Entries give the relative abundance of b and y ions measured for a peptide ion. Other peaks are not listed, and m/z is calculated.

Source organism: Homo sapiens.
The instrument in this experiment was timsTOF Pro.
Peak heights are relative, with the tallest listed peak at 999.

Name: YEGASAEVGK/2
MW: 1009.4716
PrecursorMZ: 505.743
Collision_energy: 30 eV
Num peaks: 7
293.113 759 b2
350.135 500 b3
432.245 546 y4
503.282 633 y5
590.314 593 y6
718.373 999 y8
847.416 446 y9

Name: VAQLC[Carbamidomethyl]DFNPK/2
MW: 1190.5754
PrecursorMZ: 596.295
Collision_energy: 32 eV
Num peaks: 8
358.208 464 y3
505.277 484 y4
620.304 278 y5
687.313 328 b6
780.334 646 y6
893.419 999 y7
1021.477 247 y8
1092.514 570 y9

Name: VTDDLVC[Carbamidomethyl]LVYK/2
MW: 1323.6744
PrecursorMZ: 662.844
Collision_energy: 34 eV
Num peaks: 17
201.123 92 b2
310.176 464 y2
316.150 32 b3
409.245 351 y3
431.177 697 b4
522.329 629 y4
544.261 289 b5
643.330 146 b6
682.359 904 y5
781.428 999 y6
803.360 165 b7
894.512 437 y7
916.444 208 b8
1009.539 243 y8
1015.513 224 b9
1124.566 778 y9
1225.613 510 y10

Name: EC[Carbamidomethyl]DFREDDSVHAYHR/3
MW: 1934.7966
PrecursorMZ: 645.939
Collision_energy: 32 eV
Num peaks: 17
312.178 505 y2
342.172 921 y5²⁺
391.706 999 y6²⁺
435.222 463 y7²⁺
475.241 512 y3
546.278 391 y4
683.337 692 y5
695.770 746 b11²⁺
731.289 849 b12²⁺
782.406 759 y6
823.869 512 y13²⁺
837.320 427 b6
869.438 566 y7
903.884 770 y14²⁺
1154.406 463 b9
1228.534 488 y10
1253.474 759 b10

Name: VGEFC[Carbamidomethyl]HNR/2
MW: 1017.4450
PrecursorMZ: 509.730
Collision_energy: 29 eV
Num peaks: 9
286.140 456 b3
289.162 428 y2
426.221 460 y3
433.208 465 b4
586.251 999 y4
733.320 414 y5
844.341 285 b7
862.362 313 y6
919.384 888 y7

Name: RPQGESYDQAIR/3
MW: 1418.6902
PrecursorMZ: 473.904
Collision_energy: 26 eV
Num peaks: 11
254.161 312 b2
359.240 604 y3
382.220 350 b3
439.241 267 b4
487.299 362 y4
568.284 999 b5
602.326 571 y5
655.316 354 b6
765.389 358 y6
818.379 218 b7
852.421 366 y7

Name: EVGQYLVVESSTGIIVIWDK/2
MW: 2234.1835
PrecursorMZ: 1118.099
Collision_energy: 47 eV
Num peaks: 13
448.219 681 y3
561.303 959 y4
660.372 410 y5
690.346 628 b6
773.456 715 y6
789.414 999 b7
888.483 417 b8
943.561 602 y8
1017.525 311 b9
1044.609 417 y9
1104.557 463 b10
1347.715 457 y12
1446.784 60 y13

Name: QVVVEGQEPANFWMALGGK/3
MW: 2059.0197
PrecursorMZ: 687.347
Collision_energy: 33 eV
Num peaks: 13
374.240 999 y4
426.271 552 b4
555.314 534 b5
576.317 465 y6
596.303 664 y11²⁺
740.394 440 b7
762.397 416 y7
869.436 304 b8
909.465 254 y8
1023.508 261 y9
1094.545 310 y10
1191.598 316 y11
1448.699 56 y13

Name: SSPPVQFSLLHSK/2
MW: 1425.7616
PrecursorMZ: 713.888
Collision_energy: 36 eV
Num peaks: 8
369.177 555 b4
371.204 827 y3
596.304 868 b6
597.372 999 y5
684.404 525 y6
831.472 979 y7
959.531 646 y8
1155.652 272 y10

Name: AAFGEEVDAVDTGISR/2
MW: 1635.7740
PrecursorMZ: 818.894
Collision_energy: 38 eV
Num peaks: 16
262.151 999 y2
476.214 565 b5
533.304 544 y5
605.257 861 b6
648.331 531 y6
747.400 455 y7
818.437 599 y8
819.352 544 b8
890.389 448 b9
933.464 620 y9
989.457 744 b10
1032.532 289 y10
1104.484 682 b11
1161.575 427 y11
1290.617 655 y12
1347.639 482 y13

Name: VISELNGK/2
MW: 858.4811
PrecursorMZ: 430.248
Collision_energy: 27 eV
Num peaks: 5
318.177 547 y3
431.261 430 y4
560.304 494 y5
647.336 999 y6
760.420 696 y7